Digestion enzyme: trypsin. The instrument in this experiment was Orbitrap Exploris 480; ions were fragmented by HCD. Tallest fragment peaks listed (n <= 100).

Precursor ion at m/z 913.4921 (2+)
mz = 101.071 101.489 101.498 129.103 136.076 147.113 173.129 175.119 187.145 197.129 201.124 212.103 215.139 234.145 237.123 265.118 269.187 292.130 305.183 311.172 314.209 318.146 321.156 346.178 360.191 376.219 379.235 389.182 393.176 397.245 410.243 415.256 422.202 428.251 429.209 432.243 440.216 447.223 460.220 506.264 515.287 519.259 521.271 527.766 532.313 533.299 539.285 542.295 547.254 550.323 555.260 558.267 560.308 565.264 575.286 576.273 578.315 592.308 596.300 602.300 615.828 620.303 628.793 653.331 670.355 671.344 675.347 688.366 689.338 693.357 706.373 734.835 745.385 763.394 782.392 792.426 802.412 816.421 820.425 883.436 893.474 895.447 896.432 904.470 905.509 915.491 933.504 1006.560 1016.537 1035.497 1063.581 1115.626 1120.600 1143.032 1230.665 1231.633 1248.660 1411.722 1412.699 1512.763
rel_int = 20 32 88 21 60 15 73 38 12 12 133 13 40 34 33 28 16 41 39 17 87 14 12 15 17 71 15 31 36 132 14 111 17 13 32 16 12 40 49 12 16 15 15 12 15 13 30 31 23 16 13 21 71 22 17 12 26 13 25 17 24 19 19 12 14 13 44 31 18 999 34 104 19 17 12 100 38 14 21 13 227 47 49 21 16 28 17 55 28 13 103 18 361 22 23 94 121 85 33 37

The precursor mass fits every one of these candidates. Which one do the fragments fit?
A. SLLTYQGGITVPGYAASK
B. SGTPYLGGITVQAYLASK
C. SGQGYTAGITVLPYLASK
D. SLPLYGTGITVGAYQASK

SLLTYQGGITVPGYAASK, listed as A.

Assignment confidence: 99%
Peak annotations:
- imm(Q), 101.071
- y1-H2O, 129.103
- imm(Y), 136.076
- y1, 147.113
- a2, 173.129
- internal-LT-CO, 187.145
- internal-VP, 197.129
- b2, 201.124
- internal-LT, 215.139
- y2, 234.145
- internal-TY-CO, 237.123
- internal-TY, 265.118
- internal-YQ, 292.130
- y3, 305.183
- b3, 314.209
- internal-PGY, 318.146
- y4, 376.219
- internal-PGYA, 389.182
- internal-TYQ, 393.176
- b4-H2O, 397.245
- b4, 415.256
- internal-PGYAA, 460.220
- internal-LTYQ, 506.264
- y5-H2O, 521.271
- y5, 539.285
- internal-PGYAAS, 547.254
- a5, 550.323
- b5-H2O, 560.308
- b5, 578.315
- y6, 596.300
- y13-H2O++, 615.828
- y7-H2O, 675.347
- b6-H2O, 688.366
- y7, 693.357
- b6, 706.373
- b7-H2O, 745.385
- b7, 763.394
- y8, 792.426
- b8-H2O, 802.412
- b8, 820.425
- y9, 893.474
- a9, 905.509
- b9-H2O, 915.491
- b9, 933.504
- y10, 1006.560
- b10-H2O, 1016.537
- y11, 1063.581
- y12, 1120.600
- b12, 1230.665
- y13-NH3, 1231.633
- y13, 1248.660
- y14, 1411.722
- y15, 1512.763